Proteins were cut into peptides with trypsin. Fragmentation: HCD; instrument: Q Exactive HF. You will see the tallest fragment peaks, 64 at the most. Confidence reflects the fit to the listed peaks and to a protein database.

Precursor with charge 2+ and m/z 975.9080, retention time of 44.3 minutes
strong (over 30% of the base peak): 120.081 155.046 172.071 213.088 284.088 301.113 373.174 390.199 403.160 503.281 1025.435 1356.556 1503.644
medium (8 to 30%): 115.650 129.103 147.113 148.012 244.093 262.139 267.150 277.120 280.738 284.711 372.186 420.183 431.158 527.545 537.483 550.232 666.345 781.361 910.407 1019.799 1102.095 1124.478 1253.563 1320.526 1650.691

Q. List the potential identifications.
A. GNEFFCEVDEDYIQDK (99%)

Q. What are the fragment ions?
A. 120.081 = Imm-F, 129.103 = y1-H2O+, 147.113 = y1+, 155.046 = b2-NH3+, 172.071 = b2+, 244.093 = internal-NE, 262.139 = y2+, 277.120 = internal-EF, 284.088 = b3-NH3+, 301.113 = b3+, 372.186 = y3-H2O+, 373.174 = y3-NH3+, 390.199 = y3+, 431.158 = b4-NH3+, 503.281 = y4+, 666.345 = y5+, 781.361 = y6+, 910.407 = y7+, 1025.435 = y8+, 1253.563 = y10+, 1356.556 = y11+, 1503.644 = y12+, 1650.691 = y13+

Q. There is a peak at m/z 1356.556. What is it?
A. m/z 1356.556 is assigned as y11+, that is, the last 11 residues (CEVDEDYIQDK), charge 1+.